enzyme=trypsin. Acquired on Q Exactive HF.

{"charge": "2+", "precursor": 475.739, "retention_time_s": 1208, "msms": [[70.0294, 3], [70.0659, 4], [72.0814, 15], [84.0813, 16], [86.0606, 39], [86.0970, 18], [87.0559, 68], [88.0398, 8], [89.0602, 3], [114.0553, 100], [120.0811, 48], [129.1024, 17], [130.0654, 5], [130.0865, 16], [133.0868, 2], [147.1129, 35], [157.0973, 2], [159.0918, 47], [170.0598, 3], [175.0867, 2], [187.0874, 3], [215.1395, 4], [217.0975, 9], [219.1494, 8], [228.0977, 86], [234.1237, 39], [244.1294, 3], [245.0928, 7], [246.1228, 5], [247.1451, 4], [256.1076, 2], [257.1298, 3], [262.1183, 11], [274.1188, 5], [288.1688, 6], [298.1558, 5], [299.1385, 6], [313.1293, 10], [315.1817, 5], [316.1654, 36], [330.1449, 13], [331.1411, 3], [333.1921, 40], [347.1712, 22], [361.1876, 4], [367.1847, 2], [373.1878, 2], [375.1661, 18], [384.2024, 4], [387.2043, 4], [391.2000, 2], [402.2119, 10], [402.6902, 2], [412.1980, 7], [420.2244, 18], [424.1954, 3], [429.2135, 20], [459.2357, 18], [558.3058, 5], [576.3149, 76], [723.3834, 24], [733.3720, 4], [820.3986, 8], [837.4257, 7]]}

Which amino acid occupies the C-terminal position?
Lysine, written K.

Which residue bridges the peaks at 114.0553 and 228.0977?
Observed difference: 114.0424. Matching residue: asparagine (N). Residue mass: 114.0429.

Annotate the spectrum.
147.11 [y1 +K], 333.19 [y2 +W], 420.22 [y3 +S], 576.31 [y5 +VG], 723.38 [y6 +F], 837.43 [y7 +N], 114.06 [b1 +[Acetyl]-A], 228.10 [b2 +N], 375.17 [b3 +F], 129.10 [y1-H2O], 130.09 [y1-NH3], 315.18 [y2-H2O], 316.17 [y2-NH3], 402.21 [y3-H2O], 459.24 [y4-H2O], 558.31 [y5-H2O], 820.40 [y7-NH3], 86.06 [a1], 347.17 [a3], 157.10 [internal-VG], 219.15 [internal-FV-CO], 234.12 [internal-NF-CO], 244.13 [internal-VGS], 246.12 [internal-SW-CO], 247.15 [internal-FV], 256.11 [internal-SW-H2O], 262.12 [internal-NF], 274.12 [internal-SW], 313.13 [internal-GSW-H2O], 331.14 [internal-GSW], 361.19 [internal-NFV], 391.20 [internal-FVGS], 72.08 [imm V], 84.08 [imm K-NH3], 87.06 [imm N], 120.08 [imm F], 159.09 [imm W]

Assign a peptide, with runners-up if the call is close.
[Acetyl]-ANFVGSWK
Posterior probability: 99%

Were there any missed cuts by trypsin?
The peptide contains none.

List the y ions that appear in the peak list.
y1, y2, y3, y5, y6 and y7.